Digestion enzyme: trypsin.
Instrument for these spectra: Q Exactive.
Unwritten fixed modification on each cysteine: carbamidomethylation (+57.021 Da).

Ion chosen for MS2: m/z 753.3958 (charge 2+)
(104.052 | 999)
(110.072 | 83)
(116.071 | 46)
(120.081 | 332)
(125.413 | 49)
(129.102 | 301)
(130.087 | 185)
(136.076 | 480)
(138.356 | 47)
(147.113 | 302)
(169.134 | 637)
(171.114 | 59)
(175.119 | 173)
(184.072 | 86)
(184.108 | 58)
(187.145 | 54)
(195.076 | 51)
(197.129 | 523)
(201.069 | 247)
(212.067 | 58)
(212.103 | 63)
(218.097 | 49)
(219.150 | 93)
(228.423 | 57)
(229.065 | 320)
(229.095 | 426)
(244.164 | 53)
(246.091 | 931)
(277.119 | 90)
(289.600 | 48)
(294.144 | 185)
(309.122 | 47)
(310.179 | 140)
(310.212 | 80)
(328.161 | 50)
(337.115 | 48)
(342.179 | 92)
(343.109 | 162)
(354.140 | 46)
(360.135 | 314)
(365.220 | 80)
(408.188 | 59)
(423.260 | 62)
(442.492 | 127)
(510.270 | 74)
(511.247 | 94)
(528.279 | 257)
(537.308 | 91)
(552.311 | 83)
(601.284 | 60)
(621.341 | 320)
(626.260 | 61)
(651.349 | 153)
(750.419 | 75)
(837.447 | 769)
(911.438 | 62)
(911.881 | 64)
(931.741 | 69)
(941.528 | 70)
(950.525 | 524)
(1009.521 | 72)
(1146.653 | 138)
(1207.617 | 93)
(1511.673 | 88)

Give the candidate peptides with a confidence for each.
#1 MNNPVLSVNNLYK | near certain

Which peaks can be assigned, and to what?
{"104.052": "immonium M", "246.091": "b2", "837.447": "y7", "169.134": "int(PV-CO)", "950.525": "y8", "197.129": "int(PV)", "136.076": "immonium Y", "229.095": "int(NN)", "229.065": "b2-NH3", "360.135": "b3", "147.113": "y1", "129.102": "y1-H2O", "130.087": "y1-NH3", "343.109": "b3-NH3", "651.349": "y5", "310.179": "y2", "1146.653": "y10", "342.179": "int(NNL)", "537.308": "y4", "310.212": "int(PVL)", "750.419": "y6", "212.103": "int(NP)", "423.260": "y3", "184.108": "int(NP-CO)", "328.161": "int(VNN)", "218.097": "a2"}

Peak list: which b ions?
b2 and b3.

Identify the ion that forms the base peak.
m/z 104.052 is labelled immonium M, which refers to the immonium ion of methionine.